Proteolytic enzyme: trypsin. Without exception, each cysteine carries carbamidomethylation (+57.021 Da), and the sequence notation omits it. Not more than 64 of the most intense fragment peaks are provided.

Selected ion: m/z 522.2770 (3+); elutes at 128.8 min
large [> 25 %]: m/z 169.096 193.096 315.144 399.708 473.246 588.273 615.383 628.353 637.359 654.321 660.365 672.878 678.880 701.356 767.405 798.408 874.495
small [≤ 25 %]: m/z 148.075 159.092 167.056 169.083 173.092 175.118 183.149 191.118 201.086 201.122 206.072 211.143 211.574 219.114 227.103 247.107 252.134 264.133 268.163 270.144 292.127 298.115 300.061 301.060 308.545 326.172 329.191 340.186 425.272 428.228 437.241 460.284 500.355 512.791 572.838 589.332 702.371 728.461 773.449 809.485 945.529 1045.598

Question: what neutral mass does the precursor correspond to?
1563.809 Da, calculated as (m/z − 1.00728) × 3.

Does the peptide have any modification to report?
Yes, the peptide carries deamidation on N9.

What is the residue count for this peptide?
The peptide has 14 residues.

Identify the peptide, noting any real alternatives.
{"WQIPEIPLN(+0.98)GSPGR": "99%"}

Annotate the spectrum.
175.118 is y1, 329.191 is y3, 473.246 is y5, 588.273 is y6, 701.356 is y7, 798.408 is y8, 399.708 is y8²⁺, 315.144 is b2, 428.228 is b3, 654.321 is b5, 767.405 is b6, 298.115 is b2-NH3, 326.172 is int. PLN(+0.98), 340.186 is int. IPE, 437.241 is int. PEIP, 159.092 is imm. W

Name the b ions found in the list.
b2, b3, b5 and b6.

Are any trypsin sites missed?
No missed sites.

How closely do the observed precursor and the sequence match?
Using the theoretical m/z of 522.2755, one obtains an error of +3.0 ppm.